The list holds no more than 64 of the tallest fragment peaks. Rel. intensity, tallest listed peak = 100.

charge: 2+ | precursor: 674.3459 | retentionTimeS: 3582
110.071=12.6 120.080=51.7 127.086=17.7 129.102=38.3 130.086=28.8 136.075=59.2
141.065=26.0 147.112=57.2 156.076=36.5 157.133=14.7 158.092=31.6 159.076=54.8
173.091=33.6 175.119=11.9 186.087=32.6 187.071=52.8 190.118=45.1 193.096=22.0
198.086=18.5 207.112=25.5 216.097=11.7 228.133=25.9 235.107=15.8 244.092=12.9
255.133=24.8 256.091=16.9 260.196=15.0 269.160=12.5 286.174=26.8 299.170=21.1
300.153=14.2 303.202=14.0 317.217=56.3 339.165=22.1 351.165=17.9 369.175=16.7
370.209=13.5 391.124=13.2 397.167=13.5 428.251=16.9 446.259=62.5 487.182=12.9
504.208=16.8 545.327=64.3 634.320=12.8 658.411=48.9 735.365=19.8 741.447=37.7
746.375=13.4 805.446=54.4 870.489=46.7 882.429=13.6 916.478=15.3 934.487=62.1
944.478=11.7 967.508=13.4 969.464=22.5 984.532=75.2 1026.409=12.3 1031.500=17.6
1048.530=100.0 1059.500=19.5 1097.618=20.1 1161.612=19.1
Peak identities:
- y9, 1048.530
- y9-CH4SO, 984.532
- y5, 545.327
- y4, 446.259
- y8, 934.487
- y1, 147.112
- y3, 317.217
- a2, 159.076
- y7, 805.446
- b2, 187.071
- y6, 658.411
- y8-CH4SO, 870.489
- y1-H2O, 129.102
- y7-CH4SO, 741.447
- y1-NH3, 130.086
- LN internal, 228.133
- ALN internal, 299.170
- y10-CH4SO, 1097.618
- y10, 1161.612
- y9-NH3, 1031.500
- y4-H2O, 428.251
- LNEM(+15.99) internal, 504.208
- y8-H2O, 916.478
- y2, 260.196
- b3, 300.153
- b4-NH3, 397.167
- NEM(+15.99) internal, 391.124
- NE internal, 244.092
- NE-CO internal, 216.097
Interpretation: N(+0.98)ALNEM(+15.99)IVEGIK
Probability correct: 90%
Molecular formula: C57H98N14O21S | Calculated monoisotopic mass: 1346.6752 Da | Precursor error: +1.5 ppm | Matched intensity: 58% | Protein's organism: Vibrio cholerae | Stretches of unproven order: N1-A2

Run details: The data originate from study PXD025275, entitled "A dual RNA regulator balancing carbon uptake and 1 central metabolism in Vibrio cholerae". Species: Vibrio cholerae O1 biovar El Tor str. N16961. Sample conditions: material: cell lysate immunoprecipitate; genotype: wild type with SPA-tagged vcdP over-expression plasmid; treatment: anti-FLAG pull-down; medium: LB; time: mid-log phase. Proteolysis was carried out with trypsin. Fragmentation was carried out by HCD, with Q Exactive Plus as the instrument.